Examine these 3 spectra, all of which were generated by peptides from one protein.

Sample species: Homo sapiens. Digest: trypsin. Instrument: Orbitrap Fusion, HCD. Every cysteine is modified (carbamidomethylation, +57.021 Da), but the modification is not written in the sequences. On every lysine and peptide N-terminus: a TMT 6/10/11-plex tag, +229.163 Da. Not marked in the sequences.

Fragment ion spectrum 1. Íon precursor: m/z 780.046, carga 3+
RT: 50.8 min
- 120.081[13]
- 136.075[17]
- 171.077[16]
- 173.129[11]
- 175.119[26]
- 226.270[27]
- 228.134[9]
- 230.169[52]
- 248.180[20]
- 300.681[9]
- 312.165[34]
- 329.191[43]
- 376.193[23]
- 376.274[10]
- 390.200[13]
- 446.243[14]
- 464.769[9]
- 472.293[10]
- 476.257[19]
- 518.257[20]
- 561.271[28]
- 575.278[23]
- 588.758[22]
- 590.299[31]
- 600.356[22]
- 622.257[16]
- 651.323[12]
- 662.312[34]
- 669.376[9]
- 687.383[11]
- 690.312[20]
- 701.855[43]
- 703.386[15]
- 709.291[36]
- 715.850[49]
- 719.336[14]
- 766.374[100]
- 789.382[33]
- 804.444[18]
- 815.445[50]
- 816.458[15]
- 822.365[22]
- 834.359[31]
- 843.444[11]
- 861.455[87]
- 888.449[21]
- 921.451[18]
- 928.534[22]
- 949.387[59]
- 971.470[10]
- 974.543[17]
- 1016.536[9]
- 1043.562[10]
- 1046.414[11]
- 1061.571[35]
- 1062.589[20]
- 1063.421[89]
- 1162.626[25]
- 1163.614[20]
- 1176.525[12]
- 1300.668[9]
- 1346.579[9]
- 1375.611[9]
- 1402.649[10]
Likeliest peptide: CQGSGDDNLTSLGTLNFPGR [0.99]
Identified fragments:
* 175.12 = y1
* 329.19 = y3
* 476.26 = y4
* 590.30 = y5
* 703.39 = y6
* 804.44 = y7
* 861.46 = y8
* 974.54 = y9
* 1061.57 = y10
* 1162.63 = y11
* 390.20 = b1
* 518.26 = b2
* 575.28 = b3
* 662.31 = b4
* 719.34 = b5
* 834.36 = b6
* 949.39 = b7
* 1063.42 = b8
* 1176.53 = b9
* 312.17 = y3-NH3
* 843.44 = y8-H2O
* 1043.56 = y10-H2O
* 1046.41 = b8-NH3
* 1346.58 = b11-H2O
* 228.13 = NL internal
* 120.08 = F immonium
* 230.17 = intact tag

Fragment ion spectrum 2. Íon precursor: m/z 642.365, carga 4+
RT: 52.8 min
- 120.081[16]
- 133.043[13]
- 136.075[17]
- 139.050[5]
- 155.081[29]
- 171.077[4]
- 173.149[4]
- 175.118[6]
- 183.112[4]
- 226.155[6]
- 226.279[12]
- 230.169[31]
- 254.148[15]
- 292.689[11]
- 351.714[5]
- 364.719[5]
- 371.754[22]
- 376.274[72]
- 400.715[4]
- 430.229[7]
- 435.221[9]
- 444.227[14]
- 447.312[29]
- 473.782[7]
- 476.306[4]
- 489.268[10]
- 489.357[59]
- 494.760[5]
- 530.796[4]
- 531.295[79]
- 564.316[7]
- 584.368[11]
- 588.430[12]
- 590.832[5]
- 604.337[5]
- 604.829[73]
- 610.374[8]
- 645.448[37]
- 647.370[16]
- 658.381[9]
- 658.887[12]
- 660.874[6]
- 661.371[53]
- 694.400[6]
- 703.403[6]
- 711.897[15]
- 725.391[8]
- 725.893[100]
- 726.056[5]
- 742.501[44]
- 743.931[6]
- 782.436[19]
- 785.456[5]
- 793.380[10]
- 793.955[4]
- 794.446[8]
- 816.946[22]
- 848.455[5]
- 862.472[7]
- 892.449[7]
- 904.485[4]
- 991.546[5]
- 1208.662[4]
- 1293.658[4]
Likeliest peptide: TEKEDFIELCTPGVIK [0.99]
Identified fragments:
* 376.27 = y1
* 489.36 = y2
* 588.43 = y3
* 645.45 = y4
* 742.50 = y5
* 371.75 = y5^2+
* 473.78 = b4^2+
* 531.30 = b5^2+
* 1208.66 = b6
* 604.83 = b6^2+
* 661.37 = b7^2+
* 725.89 = b8^2+
* 782.44 = b9^2+
* 155.08 = PG internal
* 254.15 = PGV internal
* 120.08 = F immonium
* 133.04 = C(cam) immonium
* 230.17 = intact tag

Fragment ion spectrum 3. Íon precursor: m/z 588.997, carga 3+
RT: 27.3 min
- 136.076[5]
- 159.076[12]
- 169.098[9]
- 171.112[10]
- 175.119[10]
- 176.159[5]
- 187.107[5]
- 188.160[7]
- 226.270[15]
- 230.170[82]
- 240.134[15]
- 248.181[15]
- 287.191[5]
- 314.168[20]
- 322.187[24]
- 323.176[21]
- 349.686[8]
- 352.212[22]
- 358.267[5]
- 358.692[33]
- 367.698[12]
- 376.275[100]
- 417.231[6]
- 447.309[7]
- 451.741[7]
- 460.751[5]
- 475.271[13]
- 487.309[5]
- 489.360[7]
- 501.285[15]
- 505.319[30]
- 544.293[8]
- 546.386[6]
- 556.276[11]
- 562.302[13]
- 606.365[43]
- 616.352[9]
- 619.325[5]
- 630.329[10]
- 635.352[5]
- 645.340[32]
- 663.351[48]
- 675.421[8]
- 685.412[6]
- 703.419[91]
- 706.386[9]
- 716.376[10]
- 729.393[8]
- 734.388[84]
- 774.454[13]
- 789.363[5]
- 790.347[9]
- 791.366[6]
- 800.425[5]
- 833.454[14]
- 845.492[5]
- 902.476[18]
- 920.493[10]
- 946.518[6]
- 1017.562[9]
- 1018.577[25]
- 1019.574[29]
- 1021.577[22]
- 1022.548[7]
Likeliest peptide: SSASTAVSAAPTEK [0.99]
Identified fragments:
* 376.28 = y1
* 505.32 = y2
* 606.37 = y3
* 703.42 = y4
* 352.21 = y4^2+
* 774.45 = y5
* 845.49 = y6
* 475.27 = b3
* 562.30 = b4
* 663.35 = b5
* 734.39 = b6
* 833.45 = b7
* 920.49 = b8
* 358.27 = y1-H2O
* 487.31 = y2-H2O
* 685.41 = y4-H2O
* 544.29 = b4-H2O
* 645.34 = b5-H2O
* 716.38 = b6-H2O
* 902.48 = b8-H2O
* 635.35 = a5
* 159.08 = SA internal
* 169.10 = AP internal
* 171.11 = AV internal
* 187.11 = VS internal
* 240.13 = AAP internal
* 230.17 = intact tag

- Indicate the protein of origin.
  Glucocorticoid receptor (NR3C1, P04150).

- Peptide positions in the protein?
  SSASTAVSAAPTEK (141-154), TEKEDFIELCTPGVIK (278-293), CQGSGDDNLTSLGTLNFPGR (367-386).

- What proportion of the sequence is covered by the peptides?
  Coverage 6% (50/777 residues).